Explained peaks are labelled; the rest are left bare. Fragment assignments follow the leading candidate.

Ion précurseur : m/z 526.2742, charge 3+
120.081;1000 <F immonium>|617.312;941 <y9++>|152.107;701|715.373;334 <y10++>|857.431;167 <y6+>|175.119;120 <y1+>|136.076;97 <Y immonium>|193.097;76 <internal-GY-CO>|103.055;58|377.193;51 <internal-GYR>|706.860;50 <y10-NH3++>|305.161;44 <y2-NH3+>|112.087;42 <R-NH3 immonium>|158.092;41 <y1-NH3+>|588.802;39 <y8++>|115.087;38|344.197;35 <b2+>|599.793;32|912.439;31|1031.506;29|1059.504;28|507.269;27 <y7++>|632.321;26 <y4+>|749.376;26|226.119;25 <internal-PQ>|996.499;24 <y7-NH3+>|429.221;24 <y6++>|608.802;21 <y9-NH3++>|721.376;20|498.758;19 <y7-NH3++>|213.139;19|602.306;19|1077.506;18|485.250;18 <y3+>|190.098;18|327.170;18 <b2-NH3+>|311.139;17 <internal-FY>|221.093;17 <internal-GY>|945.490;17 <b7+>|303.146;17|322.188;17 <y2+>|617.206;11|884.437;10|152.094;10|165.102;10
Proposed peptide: FK(cr)GYRPQFYFR
Probability correct: 90%
PTMs: crotonylation on K2
Calculated monoisotopic mass: 1575.7987 Da
Precursor mass error: +1.3 ppm
Cleavages seen: 9 of 10
Specificity: one end was not made by the enzyme
Order taken from the database: P6-Q7

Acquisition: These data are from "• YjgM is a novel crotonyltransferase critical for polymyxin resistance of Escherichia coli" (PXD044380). Organism of origin: Escherichia coli. The study asks whether lysine crotonylation occurs in Escherichia coli and how the crotonyltransferase YjgM affects polymyxin resistance through crotonylation of PmrA. Crotonylated peptides were enriched from whole-cell protein digests and analysed by LC-MS/MS. Only one wild-type run is deposited here. Recorded for this sample: material: whole-cell protein; genotype: wild type; extract: crotonyl-lysine peptide enrichment. The digest was prepared with trypsin. MS instrument: Q Exactive | fragmentation: HCD.